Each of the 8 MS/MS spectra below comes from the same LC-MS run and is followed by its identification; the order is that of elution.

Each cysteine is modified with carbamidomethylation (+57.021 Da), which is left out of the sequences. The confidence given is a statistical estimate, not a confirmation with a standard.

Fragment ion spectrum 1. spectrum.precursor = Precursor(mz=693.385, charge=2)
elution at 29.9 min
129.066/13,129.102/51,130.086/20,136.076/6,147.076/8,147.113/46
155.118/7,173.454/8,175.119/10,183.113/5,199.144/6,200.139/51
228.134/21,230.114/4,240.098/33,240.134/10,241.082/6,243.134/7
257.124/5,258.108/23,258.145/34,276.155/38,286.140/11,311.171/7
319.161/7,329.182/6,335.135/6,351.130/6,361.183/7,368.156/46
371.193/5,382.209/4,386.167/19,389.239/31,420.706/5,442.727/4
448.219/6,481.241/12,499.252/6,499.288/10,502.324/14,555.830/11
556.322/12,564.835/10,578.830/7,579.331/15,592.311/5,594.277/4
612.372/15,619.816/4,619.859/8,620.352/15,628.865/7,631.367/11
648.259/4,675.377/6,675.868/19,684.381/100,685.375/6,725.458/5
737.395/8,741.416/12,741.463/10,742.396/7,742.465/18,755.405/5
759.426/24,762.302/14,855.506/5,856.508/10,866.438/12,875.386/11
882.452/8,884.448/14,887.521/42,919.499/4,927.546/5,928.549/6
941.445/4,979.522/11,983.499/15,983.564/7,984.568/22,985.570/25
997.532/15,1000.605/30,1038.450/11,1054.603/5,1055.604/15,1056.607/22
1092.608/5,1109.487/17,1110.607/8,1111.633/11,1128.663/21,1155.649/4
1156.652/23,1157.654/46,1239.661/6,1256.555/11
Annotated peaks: 147.113 (y1), 276.155 (y2), 389.239 (y3), 502.324 (y4), 631.367 (y5), 759.426 (y6), 887.521 (y7), 1000.605 (y8), 1128.663 (y9), 564.835 (y9^2), 628.865 (y10^2), 258.108 (b2), 386.167 (b3), 499.252 (b4), 755.405 (b6), 884.448 (b7), 442.727 (b7^2), 997.532 (b8), 1110.607 (b9), 1239.661 (b10), 129.102 (y1-H2O), 130.086 (y1-NH3), 258.145 (y2-H2O), 741.416 (y6-H2O), 742.396 (y6-NH3), 1111.633 (y9-NH3), 555.830 (y9-H2O^2), 556.322 (y9-NH3^2), 619.859 (y10-H2O^2), 620.352 (y10-NH3^2), 240.098 (b2-H2O), 241.082 (b2-NH3), 368.156 (b3-H2O), 481.241 (b4-H2O), 737.395 (b6-H2O), 866.438 (b7-H2O), 979.522 (b8-H2O), 1092.608 (b9-H2O), 230.114 (a2), 684.381 (prec-H2O^2), 243.134 (int. EI), 257.124 (int. QQ), 371.193 (int. QEI), 499.288 (int. LKQE)
Sequence: EQQLKQEILEK
Confidence in the match: secure
PTMs: none | Backbone bonds with an ion: 10 of 10 | Protein match: Lipopolysaccharide biosynthesis protein RfbH (rfbH, A0AA86AQ94) | Taxon: Sulfurospirillum multivorans | Neutral mass: 1384.755 Da

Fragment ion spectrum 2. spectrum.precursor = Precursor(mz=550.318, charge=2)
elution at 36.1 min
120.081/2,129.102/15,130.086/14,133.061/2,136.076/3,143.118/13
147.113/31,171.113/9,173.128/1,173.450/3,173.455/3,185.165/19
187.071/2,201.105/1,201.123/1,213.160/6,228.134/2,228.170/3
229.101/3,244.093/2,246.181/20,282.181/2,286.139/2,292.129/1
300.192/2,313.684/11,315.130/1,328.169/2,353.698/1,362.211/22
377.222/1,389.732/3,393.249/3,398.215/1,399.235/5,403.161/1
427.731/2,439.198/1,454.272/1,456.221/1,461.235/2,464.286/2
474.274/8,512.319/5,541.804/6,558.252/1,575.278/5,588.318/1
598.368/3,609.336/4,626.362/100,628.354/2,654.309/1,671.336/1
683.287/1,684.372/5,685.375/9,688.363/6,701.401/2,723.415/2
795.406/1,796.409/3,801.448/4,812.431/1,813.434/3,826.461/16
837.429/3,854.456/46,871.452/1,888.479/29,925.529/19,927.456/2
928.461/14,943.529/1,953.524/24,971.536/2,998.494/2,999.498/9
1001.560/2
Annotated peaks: 147.113 (y1), 246.181 (y2), 377.222 (y3), 474.274 (y4), 588.318 (y5), 701.401 (y6), 943.529 (y8), 399.235 (b3), 512.319 (b4), 626.362 (b5), 313.684 (b5^2), 723.415 (b6), 362.211 (b6^2), 854.456 (b7), 427.731 (b7^2), 953.524 (b8), 129.102 (y1-H2O), 130.086 (y1-NH3), 228.170 (y2-H2O), 684.372 (y6-NH3), 812.431 (y7-H2O), 609.336 (b5-NH3), 353.698 (b6-NH3^2), 837.429 (b7-NH3), 598.368 (a5), 826.461 (a7), 925.529 (a8), 541.804 (prec-NH3^2), 201.105 (int. PM-CO), 228.134 (int. LN), 229.101 (int. PM), 328.169 (int. PMV)
Sequence: RLELNPMVK
Confidence in the match: secure
PTMs: none | Backbone bonds with an ion: 7 of 8 | Protein match: 3,4-dihydroxy-2-butanone 4-phosphate synthase (ribB2, A0AA86AL10) | Taxon: Sulfurospirillum multivorans | Neutral mass: 1098.621 Da
Apparently also in the isolation window: VADQGYAFVK/2 at m/z 549.28, with 171.113 (b2), 286.139 (b3), 393.249 (y3), 464.286 (y4), 927.456 (y8), 998.494 (y9)

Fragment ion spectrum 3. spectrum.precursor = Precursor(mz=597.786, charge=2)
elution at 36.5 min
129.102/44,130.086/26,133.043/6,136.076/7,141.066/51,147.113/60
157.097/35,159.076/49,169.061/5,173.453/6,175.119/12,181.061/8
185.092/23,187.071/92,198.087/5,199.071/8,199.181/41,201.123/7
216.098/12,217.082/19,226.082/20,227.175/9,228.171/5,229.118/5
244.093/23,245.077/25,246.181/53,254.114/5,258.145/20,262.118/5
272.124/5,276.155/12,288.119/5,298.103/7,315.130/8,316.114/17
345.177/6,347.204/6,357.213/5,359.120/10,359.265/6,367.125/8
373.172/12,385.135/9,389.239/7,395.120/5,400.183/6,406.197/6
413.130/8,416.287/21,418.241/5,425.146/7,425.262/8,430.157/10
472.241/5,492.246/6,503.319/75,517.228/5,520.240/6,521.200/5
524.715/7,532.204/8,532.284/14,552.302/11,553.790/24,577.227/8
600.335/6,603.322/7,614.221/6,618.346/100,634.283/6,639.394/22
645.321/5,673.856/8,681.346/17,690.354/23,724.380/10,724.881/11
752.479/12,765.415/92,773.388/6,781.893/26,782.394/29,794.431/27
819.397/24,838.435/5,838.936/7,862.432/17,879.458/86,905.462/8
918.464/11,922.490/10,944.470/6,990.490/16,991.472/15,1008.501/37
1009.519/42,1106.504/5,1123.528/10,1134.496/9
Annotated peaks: 147.113 (y1), 246.181 (y2), 359.265 (y3), 416.287 (y4), 503.319 (y5), 618.346 (y6), 765.415 (y7), 879.458 (y8), 1008.501 (y9), 1123.528 (y10), 187.071 (b2), 316.114 (b3), 430.157 (b4), 577.227 (b5), 129.102 (y1-H2O), 130.086 (y1-NH3), 228.171 (y2-H2O), 600.335 (y6-H2O), 862.432 (y8-NH3), 990.490 (y9-H2O), 991.472 (y9-NH3), 1106.504 (y10-NH3), 169.061 (b2-H2O), 298.103 (b3-H2O), 413.130 (b4-NH3), 159.076 (a2), 288.119 (a3), 216.098 (int. EN-CO), 217.082 (int. DE-CO), 226.082 (int. EN-H2O), 244.093 (int. EN), 245.077 (int. DE), 258.145 (int. SGI), 262.118 (int. NF), 357.213 (int. SGIV), 359.120 (int. DEN), 373.172 (int. DSGI)
Sequence: ADENFDSGIVK
Confidence in the match: secure
PTMs: none | Backbone bonds with an ion: 10 of 10 | Protein match: dTDP-glucose 4,6-dehydratase (rfbB2, A0AA86AP28) | Taxon: Sulfurospirillum multivorans | Neutral mass: 1193.557 Da

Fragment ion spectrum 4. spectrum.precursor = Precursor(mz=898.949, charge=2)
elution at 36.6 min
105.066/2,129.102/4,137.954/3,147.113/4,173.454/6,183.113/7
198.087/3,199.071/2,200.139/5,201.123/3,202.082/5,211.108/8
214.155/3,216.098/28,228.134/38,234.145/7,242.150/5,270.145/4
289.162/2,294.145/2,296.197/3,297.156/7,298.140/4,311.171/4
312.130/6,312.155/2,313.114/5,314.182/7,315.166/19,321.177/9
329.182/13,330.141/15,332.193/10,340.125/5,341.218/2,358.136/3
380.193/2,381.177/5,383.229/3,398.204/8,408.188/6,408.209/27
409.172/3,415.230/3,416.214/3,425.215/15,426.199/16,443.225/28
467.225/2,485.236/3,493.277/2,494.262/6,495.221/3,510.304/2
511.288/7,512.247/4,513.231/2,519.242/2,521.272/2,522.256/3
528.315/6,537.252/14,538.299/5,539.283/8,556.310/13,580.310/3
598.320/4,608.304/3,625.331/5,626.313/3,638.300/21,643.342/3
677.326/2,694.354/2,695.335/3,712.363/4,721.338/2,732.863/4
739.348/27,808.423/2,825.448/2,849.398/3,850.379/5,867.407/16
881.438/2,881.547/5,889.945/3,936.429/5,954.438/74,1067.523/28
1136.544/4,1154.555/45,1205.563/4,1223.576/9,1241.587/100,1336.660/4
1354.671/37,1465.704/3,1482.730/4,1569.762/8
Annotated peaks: 147.113 (y1), 234.145 (y2), 321.177 (y3), 408.209 (y4), 537.252 (y5), 638.300 (y6), 739.348 (y7), 867.407 (y8), 954.438 (y9), 1067.523 (y10), 1154.555 (y11), 1241.587 (y12), 1354.671 (y13), 1482.730 (y14), 1569.762 (y15), 228.134 (b2), 315.166 (b3), 443.225 (b4), 556.310 (b5), 643.342 (b6), 129.102 (y1-H2O), 519.242 (y5-H2O), 721.338 (y7-H2O), 849.398 (y8-H2O), 850.379 (y8-NH3), 936.429 (y9-H2O), 1136.544 (y11-H2O), 1223.576 (y12-H2O), 1336.660 (y13-H2O), 1465.704 (y14-NH3), 732.863 (y14-H2O^2), 211.108 (b2-NH3), 297.156 (b3-H2O), 298.140 (b3-NH3), 425.215 (b4-H2O), 426.199 (b4-NH3), 538.299 (b5-H2O), 539.283 (b5-NH3), 625.331 (b6-H2O), 626.313 (b6-NH3), 712.363 (b7-H2O), 825.448 (b8-H2O), 200.139 (a2), 415.230 (a4), 528.315 (a5), 889.945 (prec-H2O^2), 183.113 (int. LS-H2O), 198.087 (int. SQ-H2O), 201.123 (int. LS), 202.082 (int. NS), 214.155 (int. QL-CO), 216.098 (int. SQ), 242.150 (int. QL), 311.171 (int. SQL-H2O), 312.130 (int. NSQ-H2O), 329.182 (int. SQL), 330.141 (int. NSQ), 416.214 (int. SQLS)
Sequence: LNSQLSSLSQTTESSSK
Confidence in the match: secure
PTMs: none | Backbone bonds with an ion: 15 of 16 | Protein match: Flagellar hook-associated protein FlgL (flgL, A0AA86AN64) | Taxon: Sulfurospirillum multivorans | Neutral mass: 1795.883 Da

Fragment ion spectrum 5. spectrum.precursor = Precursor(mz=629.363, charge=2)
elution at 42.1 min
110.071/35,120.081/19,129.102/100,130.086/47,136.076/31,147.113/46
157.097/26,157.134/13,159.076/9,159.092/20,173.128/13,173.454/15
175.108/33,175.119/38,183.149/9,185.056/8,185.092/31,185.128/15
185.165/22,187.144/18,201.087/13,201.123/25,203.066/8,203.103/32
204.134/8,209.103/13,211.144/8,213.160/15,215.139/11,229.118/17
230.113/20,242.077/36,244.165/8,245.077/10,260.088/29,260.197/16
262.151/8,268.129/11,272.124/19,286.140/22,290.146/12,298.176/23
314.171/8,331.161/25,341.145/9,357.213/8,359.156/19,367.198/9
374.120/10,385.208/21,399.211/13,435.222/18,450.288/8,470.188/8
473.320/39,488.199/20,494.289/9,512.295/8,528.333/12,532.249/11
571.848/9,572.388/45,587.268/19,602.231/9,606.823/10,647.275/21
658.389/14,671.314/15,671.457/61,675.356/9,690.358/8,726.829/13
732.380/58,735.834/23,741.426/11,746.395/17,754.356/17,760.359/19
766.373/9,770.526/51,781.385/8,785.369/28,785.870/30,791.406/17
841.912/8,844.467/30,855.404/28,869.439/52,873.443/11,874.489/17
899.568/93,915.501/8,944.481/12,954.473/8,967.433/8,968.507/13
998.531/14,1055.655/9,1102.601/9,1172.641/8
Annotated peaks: 147.113 (y1), 473.320 (y4), 572.388 (y5), 671.457 (y6), 770.526 (y7), 899.568 (y8), 450.288 (y8^2), 1055.655 (y10), 528.333 (y10^2), 571.848 (y11^2), 203.066 (b2), 260.088 (b3), 359.156 (b4), 488.199 (b5), 587.268 (b6), 129.102 (y1-H2O), 130.086 (y1-NH3), 185.056 (b2-H2O), 242.077 (b3-H2O), 341.145 (b4-H2O), 470.188 (b5-H2O), 331.161 (a4), 268.129 (int. GVE-H2O), 286.140 (int. GVE)
Sequence: DSGVEVVVGLRK
Confidence in the match: secure
PTMs: none | Backbone bonds with an ion: 9 of 11 | Neutral mass: 1256.711 Da
Apparently also in the isolation window: GVDIKLEDEIK/2 at m/z 629.85, with 157.097 (b2), 260.197 (y2), 272.124 (b3), 385.208 (b4), 746.395 (y6), 874.489 (y7), 1102.601 (y9)

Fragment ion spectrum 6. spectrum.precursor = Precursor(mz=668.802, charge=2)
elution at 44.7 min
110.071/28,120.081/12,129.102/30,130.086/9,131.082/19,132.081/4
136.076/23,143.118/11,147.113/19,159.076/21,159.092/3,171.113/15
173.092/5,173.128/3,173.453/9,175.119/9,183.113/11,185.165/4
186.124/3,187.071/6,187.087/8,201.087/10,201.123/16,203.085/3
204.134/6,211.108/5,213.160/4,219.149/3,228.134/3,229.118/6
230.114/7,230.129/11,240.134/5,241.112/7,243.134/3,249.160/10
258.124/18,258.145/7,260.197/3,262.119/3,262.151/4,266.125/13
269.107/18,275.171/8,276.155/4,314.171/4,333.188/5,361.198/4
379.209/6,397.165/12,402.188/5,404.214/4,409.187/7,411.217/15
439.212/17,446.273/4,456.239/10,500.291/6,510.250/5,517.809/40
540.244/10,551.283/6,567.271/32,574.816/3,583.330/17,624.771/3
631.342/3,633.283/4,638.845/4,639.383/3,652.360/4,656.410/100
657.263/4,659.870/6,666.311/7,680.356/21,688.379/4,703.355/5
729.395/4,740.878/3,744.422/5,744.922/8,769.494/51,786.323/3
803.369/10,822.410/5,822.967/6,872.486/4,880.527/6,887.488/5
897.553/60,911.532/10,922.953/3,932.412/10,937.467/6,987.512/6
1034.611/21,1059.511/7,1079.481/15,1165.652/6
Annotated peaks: 147.113 (y1), 276.155 (y2), 551.283 (y5), 666.311 (y6), 803.369 (y7), 402.188 (y7^2), 932.412 (y8), 1079.481 (y9), 540.244 (y9^2), 633.283 (y10^2), 258.124 (b2), 786.323 (b6), 129.102 (y1-H2O), 130.086 (y1-NH3), 258.145 (y2-H2O), 624.771 (y10-NH3^2), 230.129 (a2), 110.071 (imm. H), 120.081 (imm. F), 159.092 (imm. W)
Sequence: AWFEHDAGFEK
Confidence in the match: secure
PTMs: none | Backbone bonds with an ion: 8 of 10 | Protein match: UDP-N-acetylglucosamine--N-acetylmuramyl-(pentapeptide) pyrophosphoryl-undecaprenol N-acetylglucosamine transferase (murG, A0AA86DYS4) | Taxon: Sulfurospirillum multivorans | Neutral mass: 1335.589 Da

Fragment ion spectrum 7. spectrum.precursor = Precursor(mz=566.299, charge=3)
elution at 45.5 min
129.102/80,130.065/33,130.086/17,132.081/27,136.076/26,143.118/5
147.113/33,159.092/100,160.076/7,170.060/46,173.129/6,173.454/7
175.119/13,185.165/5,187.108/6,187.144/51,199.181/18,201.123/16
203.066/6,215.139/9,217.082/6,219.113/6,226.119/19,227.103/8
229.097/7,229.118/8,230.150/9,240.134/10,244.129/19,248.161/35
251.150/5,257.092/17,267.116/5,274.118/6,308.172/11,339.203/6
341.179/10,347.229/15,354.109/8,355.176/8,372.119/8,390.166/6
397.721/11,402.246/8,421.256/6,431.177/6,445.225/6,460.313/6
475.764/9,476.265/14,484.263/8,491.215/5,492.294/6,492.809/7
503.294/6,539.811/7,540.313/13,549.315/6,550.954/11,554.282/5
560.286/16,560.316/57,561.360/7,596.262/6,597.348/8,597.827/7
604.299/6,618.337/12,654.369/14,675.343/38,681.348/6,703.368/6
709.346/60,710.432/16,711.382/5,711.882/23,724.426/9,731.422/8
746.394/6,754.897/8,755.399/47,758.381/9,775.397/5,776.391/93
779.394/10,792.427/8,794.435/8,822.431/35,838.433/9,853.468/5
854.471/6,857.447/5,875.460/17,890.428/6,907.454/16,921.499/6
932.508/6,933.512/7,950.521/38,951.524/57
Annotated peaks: 175.119 (y1), 402.246 (y3), 503.294 (y4), 560.316 (y5), 675.343 (y6), 776.391 (y7), 875.460 (y8), 308.172 (b3), 421.256 (b4), 492.294 (b5), 549.315 (b6), 709.346 (b7), 355.176 (b7^2), 822.431 (b8), 921.499 (b9), 758.381 (y7-H2O), 857.447 (y8-H2O), 143.118 (a2), 681.348 (a7), 794.435 (a8)
Sequence: LGHIAGCIVTDGTINR
Confidence in the match: secure
PTMs: only the fixed ones | Backbone bonds with an ion: 12 of 15 | Neutral mass: 1695.875 Da
Apparently also in the isolation window: WSDLDKPEYTIVTK/3 at m/z 565.63, with 147.113 (y1), 248.161 (y2), 274.118 (b2), 347.229 (y3), 460.313 (y4), 561.360 (y5), 724.426 (y6), 853.468 (y7), 950.521 (y8)

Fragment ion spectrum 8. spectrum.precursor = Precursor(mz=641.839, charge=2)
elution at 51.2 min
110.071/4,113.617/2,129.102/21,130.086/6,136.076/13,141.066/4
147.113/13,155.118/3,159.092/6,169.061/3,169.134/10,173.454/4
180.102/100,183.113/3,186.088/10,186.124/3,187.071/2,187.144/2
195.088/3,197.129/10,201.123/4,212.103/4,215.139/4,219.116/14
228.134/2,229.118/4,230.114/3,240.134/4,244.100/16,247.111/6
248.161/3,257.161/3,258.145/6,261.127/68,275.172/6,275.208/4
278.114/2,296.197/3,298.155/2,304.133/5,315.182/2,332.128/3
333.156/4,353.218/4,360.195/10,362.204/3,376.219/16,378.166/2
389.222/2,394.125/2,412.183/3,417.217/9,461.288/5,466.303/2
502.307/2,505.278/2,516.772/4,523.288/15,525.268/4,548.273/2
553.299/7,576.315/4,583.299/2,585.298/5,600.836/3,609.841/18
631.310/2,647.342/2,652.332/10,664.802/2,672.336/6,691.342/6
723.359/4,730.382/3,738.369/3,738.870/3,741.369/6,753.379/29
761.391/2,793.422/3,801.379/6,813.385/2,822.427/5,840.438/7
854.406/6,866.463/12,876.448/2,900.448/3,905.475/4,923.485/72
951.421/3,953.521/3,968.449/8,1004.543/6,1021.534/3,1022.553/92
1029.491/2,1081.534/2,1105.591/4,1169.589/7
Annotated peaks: 147.113 (y1), 275.172 (y2), 376.219 (y3), 523.288 (y4), 652.332 (y5), 753.379 (y6), 866.463 (y7), 923.485 (y8), 1022.553 (y9), 1169.589 (y10), 585.298 (y10^2), 261.127 (b2), 360.195 (b3), 417.217 (b4), 129.102 (y1-H2O), 130.086 (y1-NH3), 257.161 (y2-H2O), 258.145 (y2-NH3), 505.278 (y4-H2O), 905.475 (y8-H2O), 1004.543 (y9-H2O), 1105.591 (y10-CH4SO), 553.299 (y10-CH4SO^2), 197.129 (b2-CH4SO), 296.197 (b3-CH4SO), 353.218 (b4-CH4SO), 466.303 (b5-CH4SO), 389.222 (a4), 609.841 (prec-CH4SO^2), 187.144 (int. LT-CO), 212.103 (int. TQ-H2O), 215.139 (int. LT), 219.116 (int. M(ox)V-CO), 230.114 (int. TQ), 247.111 (int. M(ox)V), 304.133 (int. M(ox)VG), 378.166 (int. TEF)
Sequence: IM(ox)VGLTEFTQK
Confidence in the match: secure
PTMs: oxidation on M2 | Backbone bonds with an ion: 10 of 10 | Protein match: HIT-family protein (SMUL_0793, A0AA86AK73) | Taxon: Sulfurospirillum multivorans | Neutral mass: 1281.663 Da

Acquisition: Species in the dataset: Sulfurospirillum multivorans and Sulfurospirillum cavolei NBRC 109482. The digestion used trypsin. Mass spectrometer: Orbitrap Fusion. Fragmentation method: HCD.